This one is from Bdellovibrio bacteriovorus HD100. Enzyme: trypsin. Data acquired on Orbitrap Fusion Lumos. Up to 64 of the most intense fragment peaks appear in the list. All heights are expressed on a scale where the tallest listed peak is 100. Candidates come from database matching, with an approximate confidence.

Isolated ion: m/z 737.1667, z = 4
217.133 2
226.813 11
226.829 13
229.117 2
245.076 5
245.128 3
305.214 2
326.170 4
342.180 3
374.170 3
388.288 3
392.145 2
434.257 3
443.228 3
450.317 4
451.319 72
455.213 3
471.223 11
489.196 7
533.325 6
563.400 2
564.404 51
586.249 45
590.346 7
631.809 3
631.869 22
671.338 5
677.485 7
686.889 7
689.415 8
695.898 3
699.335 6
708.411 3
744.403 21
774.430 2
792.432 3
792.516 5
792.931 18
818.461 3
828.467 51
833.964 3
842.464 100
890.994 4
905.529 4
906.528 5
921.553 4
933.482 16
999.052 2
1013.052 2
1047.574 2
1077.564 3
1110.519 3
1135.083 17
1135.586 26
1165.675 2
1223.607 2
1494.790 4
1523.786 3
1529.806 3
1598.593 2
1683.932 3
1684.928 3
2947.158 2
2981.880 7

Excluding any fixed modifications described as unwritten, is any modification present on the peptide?
Yes, report a TMTpro tag on the N-terminus and a TMTpro tag on K21.

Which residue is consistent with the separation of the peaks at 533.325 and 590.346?
The residue matching the gap of 57.021 is glycine (G), residue mass 57.021.

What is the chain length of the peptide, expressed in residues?
Peptide length = 21 residues.

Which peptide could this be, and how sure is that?
[TMTpro]-EVGVEDLLGRDPVPPFEDLIK[TMTpro]
Posterior probability: 99%

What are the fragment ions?
m/z 842.464: b13++
m/z 451.319: y1
m/z 564.404: y2
m/z 586.249: internal-PPFED
m/z 1135.586: b18++ M+1
m/z 631.869: y8++
m/z 744.403: b11++
m/z 792.931: b12++
m/z 1135.083: b18++
m/z 933.482: b6
m/z 471.223: internal-PPFE
m/z 689.415: b4
m/z 677.485: y3
m/z 489.196: internal-PFED
m/z 590.346: b3
m/z 686.889: b10++
m/z 699.335: internal-PPFEDL
m/z 533.325: b2
m/z 245.076: internal-ED
m/z 792.516: y4
m/z 890.994: b14++
m/z 921.553: y5
m/z 342.180: internal-PPF
m/z 434.257: b1
m/z 245.128: internal-PF
m/z 1684.928: b13 M+1
m/z 1077.564: b17++
m/z 818.461: b5
m/z 1683.932: b13
m/z 374.170: internal-PFE
m/z 1013.052: b16++
m/z 305.214: cleaved tag
m/z 392.145: internal-FED
m/z 217.133: internal-PF-CO
m/z 229.117: internal-VE
m/z 1165.675: y7

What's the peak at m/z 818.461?
mz=818.461; ion=b5; description=the first 5 residues (EVGVE), charge 1+

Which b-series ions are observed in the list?
b1, b2, b3, b4, b5, b6, b10, b11, b12, b13, b14, b16, b17 and b18.

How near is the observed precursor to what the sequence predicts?
m/z (calc) = 737.1674; error = -1.0 ppm.